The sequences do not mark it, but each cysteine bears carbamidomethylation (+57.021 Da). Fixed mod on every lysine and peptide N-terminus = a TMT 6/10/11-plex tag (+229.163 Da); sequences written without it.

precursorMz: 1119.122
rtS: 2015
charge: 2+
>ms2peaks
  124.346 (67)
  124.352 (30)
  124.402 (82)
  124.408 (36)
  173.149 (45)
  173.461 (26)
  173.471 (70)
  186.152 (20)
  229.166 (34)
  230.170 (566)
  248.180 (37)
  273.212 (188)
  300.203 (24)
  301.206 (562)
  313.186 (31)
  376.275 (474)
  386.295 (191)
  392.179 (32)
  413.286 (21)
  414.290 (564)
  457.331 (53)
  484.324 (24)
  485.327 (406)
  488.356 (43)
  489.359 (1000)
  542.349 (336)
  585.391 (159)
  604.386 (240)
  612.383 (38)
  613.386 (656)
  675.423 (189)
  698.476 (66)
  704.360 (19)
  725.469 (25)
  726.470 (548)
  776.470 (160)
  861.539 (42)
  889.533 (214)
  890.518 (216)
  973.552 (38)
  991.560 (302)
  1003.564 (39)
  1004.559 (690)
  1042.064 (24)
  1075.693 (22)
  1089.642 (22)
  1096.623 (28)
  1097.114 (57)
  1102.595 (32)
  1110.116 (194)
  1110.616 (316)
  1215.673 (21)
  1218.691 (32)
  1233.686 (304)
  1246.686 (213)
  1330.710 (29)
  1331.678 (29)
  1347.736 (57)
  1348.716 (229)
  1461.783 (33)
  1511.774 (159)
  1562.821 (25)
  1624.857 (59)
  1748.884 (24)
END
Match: AIAGALYDLETNTADLK
Confidence: almost certain
Elemental formula: C94[13C]8H167N21[15N]2O32; Explained intensity: 92%; Bonds covered: 15 of 16; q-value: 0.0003; Protein: 40S ribosomal protein S7 (CTHT_0021240, G0S8C4); Protein positions: 25-41; Measured neutral mass: 2236.229 Da; Order not shown by the fragments: L9-E10
Peak assignments: cleaved tag (230.170); a1 (273.212); b1 (301.206); IAGA internal (313.186); y1 (376.275); a2 (386.295); LYD internal (392.179); b2 (414.290); a3 (457.331); b3 (485.327); y2 (489.359); b4 (542.349); a5 (585.391); y3 (604.386); b5 (613.386); y4 (675.423); a6 (698.476); b6 (726.470); y5 (776.470); a7 (861.539); b7 (889.533); y6 (890.518); y7-H2O (973.552); y7 (991.560); b8 (1004.559); y8-H2O (1102.595); precursor-H2O^2 (1110.116); precursor-NH3^2 (1110.616); y9-H2O (1215.673); a10 (1218.691); y9 (1233.686); b10 (1246.686); y10-H2O (1330.710); y10-NH3 (1331.678); b11 (1347.736); y10 (1348.716); b12 (1461.783); y11 (1511.774); b13 (1562.821); y12 (1624.857); b15 (1748.884)

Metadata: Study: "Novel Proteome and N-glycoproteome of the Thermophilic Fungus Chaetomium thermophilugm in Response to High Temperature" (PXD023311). The specimen is from Thermochaetoides thermophila. Sample conditions: strain: CGMCC 3.17990; material: mycelium; medium: CCM medium; time: 3 days growth; temperature: 30, 50 and 55 °C mixed in one TMT set; fraction: 18. The digesting enzyme was trypsin. Spectra were acquired by HCD fragmentation; the instrument was Q Exactive Plus.